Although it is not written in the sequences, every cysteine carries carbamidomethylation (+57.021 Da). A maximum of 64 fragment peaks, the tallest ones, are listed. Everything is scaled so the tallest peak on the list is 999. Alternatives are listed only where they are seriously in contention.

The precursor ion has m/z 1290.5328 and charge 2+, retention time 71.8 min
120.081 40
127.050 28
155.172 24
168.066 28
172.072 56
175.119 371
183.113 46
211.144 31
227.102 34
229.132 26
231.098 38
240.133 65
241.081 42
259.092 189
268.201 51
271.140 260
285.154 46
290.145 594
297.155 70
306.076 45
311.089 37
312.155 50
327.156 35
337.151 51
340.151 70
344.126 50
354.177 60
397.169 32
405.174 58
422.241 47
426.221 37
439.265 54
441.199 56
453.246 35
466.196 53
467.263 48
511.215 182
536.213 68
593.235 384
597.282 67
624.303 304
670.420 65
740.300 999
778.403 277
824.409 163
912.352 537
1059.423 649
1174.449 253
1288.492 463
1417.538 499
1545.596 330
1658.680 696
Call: EEVGNIS(ph)ILQENDFGDFGMDDR - very strong
Chemical formula: C105H159N28O44PS
Error: -0.5 ppm
Backbone bonds with an ion: 14 of 21
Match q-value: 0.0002
Source protein: Double-strand-break repair protein rad21 homolog (RAD21, O60216)
Taxon: Homo sapiens
Observed mass: 2579.051 Da
Assignments: 120.081 = Imm-F, 172.072 = int(GN), 175.119 = y1, 231.098 = a2, 241.081 = b2-H2O, 259.092 = b2, 271.140 = int(VGN), 285.154 = int(GNI), 290.145 = y2, 340.151 = b3-H2O, 397.169 = b4-H2O, 405.174 = y3, 511.215 = b5-H2O, 536.213 = y4, 593.235 = y5, 624.303 = b6-H2O, 740.300 = y6, 824.409 = b8-H3PO4, 912.352 = y8, 1059.423 = y9, 1174.449 = y10, 1288.492 = y11, 1417.538 = y12, 1545.596 = y13, 1658.680 = y14

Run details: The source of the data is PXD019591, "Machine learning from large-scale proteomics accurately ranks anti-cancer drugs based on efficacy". The analysed material came from Homo sapiens. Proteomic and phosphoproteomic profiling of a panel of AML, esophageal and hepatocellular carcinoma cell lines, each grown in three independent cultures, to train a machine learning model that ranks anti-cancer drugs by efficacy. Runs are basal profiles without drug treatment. Recorded for this sample: material: cancer cell line. The enzyme used for digestion was trypsin. Instrument for these spectra: Q Exactive Plus.